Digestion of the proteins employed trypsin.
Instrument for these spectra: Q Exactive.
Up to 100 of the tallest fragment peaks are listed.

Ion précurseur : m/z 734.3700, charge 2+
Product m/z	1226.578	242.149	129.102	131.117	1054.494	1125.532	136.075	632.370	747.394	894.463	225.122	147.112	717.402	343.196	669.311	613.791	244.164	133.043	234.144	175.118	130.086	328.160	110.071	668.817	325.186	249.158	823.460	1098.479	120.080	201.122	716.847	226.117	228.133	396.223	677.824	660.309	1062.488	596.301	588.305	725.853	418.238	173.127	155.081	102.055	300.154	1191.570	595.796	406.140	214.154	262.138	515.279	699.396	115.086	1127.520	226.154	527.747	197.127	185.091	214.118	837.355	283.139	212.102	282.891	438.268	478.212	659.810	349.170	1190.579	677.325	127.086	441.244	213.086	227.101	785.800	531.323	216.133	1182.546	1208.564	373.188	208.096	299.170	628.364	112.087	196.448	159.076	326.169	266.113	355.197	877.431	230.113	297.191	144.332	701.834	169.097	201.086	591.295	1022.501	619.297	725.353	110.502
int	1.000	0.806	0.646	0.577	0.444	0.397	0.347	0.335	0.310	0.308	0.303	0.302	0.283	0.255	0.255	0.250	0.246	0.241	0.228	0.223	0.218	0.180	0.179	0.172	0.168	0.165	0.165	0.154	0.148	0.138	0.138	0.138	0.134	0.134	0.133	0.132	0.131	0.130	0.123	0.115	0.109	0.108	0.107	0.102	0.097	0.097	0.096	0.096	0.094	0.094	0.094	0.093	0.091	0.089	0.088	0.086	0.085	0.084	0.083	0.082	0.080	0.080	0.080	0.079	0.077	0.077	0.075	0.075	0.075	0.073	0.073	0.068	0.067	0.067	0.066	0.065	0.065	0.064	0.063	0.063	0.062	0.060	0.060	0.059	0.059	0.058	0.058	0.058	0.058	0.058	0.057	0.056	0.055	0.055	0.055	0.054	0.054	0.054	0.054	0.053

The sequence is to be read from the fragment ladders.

With m/z 734.3700 and charge 2+, the precursor has a neutral mass of 1466.725 Da.

Reading the y ions from the C-terminus, with water plus a proton (19.018) as the start:
y1 147.112: +128.094 = K
y2 262.138: +115.026 = D
y3 418.238: +156.100 = R
y4 531.323: +113.085 = L/I
y5 632.370: +101.047 = T
y6 747.394: +115.024 = D
y7 894.463: +147.069 = F
y8 1054.494: +160.031 = C(+57.02)
y9 1125.532: +71.038 = A
y10 1226.578: +101.046 = T
Taking the last y ion from MH+ leaves 241.15 = a gap that may be L/I + Q (this step gives no order)

b series | from N-terminus | start H+ (1.007):
b2 242.149: +241.142 = a gap that may be L/I + Q (this step gives no order)
b3 343.196: +101.047 = T

Combined: [gap 241.142]TAC[Carbamidomethyl]FDTLRDK. These steps give only the mass of each gap. Each L may be isoleucine.

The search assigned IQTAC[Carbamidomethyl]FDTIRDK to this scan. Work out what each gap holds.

Gap 241.142 -> IQ (241.143)
The whole peptide comes to 1466.719 Da, against 1466.725 measured.

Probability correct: 99%
Labelled peaks:
mz,ion
112.087,R-NH3 immonium
120.080,F immonium
129.102,y1-H2O
130.086,y1-NH3
133.043,C(cam) immonium
147.112,y1
212.102,internal QT-H2O
214.154,a2
225.122,b2-NH3
230.113,internal QT
242.149,b2
262.138,y2
325.186,b3-H2O
326.169,b3-NH3
343.196,b3
396.223,b4-H2O
418.238,y3
527.747,y8^2
531.323,y4
613.791,y10^2
632.370,y5
668.817,y11-H2O^2
669.311,y11-NH3^2
677.824,y11^2
725.353,precursor-H2O^2
725.853,precursor-NH3^2
747.394,y6
877.431,y7-NH3
894.463,y7
1054.494,y8
1125.532,y9
1208.564,y10-H2O
1226.578,y10
Likely co-fragmented peptide: LYKDDQLLEDSK/2 at m/z 733.87, with y2 234.144, y3 349.170, y4 478.212, y5 591.295, y9 1062.488, y10 1190.579